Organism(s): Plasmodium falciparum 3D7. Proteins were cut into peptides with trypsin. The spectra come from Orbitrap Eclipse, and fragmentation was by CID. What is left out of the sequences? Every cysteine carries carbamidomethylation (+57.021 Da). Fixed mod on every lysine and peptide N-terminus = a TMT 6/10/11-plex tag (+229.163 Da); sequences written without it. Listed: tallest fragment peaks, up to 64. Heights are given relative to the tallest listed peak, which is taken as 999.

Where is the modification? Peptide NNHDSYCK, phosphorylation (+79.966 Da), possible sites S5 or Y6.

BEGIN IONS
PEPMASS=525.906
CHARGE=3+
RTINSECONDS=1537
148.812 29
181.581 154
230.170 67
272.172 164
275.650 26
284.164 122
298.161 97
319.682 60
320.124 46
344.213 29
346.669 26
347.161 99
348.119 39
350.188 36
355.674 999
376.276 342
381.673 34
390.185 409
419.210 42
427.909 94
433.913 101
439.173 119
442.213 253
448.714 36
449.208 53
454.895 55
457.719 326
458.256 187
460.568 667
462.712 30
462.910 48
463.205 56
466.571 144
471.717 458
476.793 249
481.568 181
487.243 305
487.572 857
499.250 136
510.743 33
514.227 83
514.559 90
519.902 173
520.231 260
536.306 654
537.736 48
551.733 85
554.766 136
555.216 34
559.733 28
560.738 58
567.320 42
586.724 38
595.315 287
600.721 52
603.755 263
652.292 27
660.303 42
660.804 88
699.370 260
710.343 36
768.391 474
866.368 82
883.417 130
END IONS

The site that agrees with y3²⁺ at 350.188, b5²⁺ at 439.173 and y3 at 699.370 is S5 and not Y6. The site is S5, that is, NNHDS[Phospho]YCK.

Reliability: 99%
Fragment ions:
230.170,whole tag
298.161,b3²⁺
344.213,b1
346.669,b4-H2O²⁺
347.161,b4-NH3²⁺
350.188,y3²⁺
355.674,b4²⁺
376.276,y1
390.185,b5-H3PO4²⁺
439.173,b5²⁺
442.213,y5-H3PO4²⁺
458.256,b2
471.717,b6-H3PO4²⁺
510.743,y6-H3PO4²⁺
519.902,precursor-H2O³⁺
520.231,precursor-NH3³⁺
536.306,y2
551.733,b7-H3PO4²⁺
559.733,y6²⁺
567.320,a3
595.315,b3
600.721,b7²⁺
699.370,y3
710.343,b4
768.391,y4-H3PO4
866.368,y4
883.417,y5-H3PO4